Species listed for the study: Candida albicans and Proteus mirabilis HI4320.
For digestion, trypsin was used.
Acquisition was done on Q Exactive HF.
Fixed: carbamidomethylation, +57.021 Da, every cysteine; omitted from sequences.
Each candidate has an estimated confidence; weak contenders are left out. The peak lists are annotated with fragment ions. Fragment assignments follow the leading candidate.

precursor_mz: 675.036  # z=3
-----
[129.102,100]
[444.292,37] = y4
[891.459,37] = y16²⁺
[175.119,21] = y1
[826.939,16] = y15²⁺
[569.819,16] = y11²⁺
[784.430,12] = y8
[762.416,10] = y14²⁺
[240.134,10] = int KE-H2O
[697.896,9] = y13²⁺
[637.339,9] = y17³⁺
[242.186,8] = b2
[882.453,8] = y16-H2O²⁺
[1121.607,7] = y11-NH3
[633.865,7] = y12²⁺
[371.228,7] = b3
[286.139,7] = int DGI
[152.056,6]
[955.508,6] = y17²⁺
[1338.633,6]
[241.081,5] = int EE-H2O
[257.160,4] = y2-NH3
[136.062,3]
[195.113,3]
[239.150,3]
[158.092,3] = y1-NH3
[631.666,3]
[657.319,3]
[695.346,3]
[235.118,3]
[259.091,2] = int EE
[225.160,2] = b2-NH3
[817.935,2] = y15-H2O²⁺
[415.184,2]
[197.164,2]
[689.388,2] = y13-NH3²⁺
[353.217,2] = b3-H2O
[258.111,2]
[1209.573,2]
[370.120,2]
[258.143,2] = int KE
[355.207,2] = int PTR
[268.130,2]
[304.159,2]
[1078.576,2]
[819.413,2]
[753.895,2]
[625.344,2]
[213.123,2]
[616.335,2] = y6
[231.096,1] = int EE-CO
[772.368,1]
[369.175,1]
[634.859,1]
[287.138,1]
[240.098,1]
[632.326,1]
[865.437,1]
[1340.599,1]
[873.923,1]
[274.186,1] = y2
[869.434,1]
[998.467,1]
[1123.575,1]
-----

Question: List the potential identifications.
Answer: IKEEEQKPTRPAGDGIVR - very high